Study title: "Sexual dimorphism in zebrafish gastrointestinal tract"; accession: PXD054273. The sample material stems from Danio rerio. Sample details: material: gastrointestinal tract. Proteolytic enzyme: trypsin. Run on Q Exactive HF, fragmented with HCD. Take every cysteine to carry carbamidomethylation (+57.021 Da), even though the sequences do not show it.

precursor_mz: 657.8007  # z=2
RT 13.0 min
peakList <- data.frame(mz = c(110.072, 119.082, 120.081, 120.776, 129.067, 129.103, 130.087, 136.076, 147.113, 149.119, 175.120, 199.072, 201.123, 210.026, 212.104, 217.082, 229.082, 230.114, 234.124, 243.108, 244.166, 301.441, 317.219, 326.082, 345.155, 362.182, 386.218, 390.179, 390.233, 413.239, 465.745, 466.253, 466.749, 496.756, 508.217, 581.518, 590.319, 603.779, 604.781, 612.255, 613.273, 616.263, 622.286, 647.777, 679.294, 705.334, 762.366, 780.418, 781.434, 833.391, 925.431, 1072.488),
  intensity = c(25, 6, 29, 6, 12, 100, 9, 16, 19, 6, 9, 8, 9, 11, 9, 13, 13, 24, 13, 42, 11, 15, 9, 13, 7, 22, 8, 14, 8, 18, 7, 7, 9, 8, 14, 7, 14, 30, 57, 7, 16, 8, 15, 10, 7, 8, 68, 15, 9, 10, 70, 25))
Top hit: AGNFYGDAEKDK, probability 0.99
PTMs: none | Share of listed intensity explained: 53% | Cleavages seen: 9 of 11 | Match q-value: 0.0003 | Organism: Danio rerio | Cleavage: one end was not made by the enzyme
What each peak is:
mz,ion
120.08,Imm-F
129.07,b2
129.10,y1-H2O
130.09,y1-NH3
136.08,Imm-Y
147.11,y1
243.11,b3
362.18,a4
390.18,b4
390.23,y3
590.32,y5
613.27,y11-H2O^2
622.29,y11^2
705.33,y6
762.37,y7
925.43,y8
1072.49,y9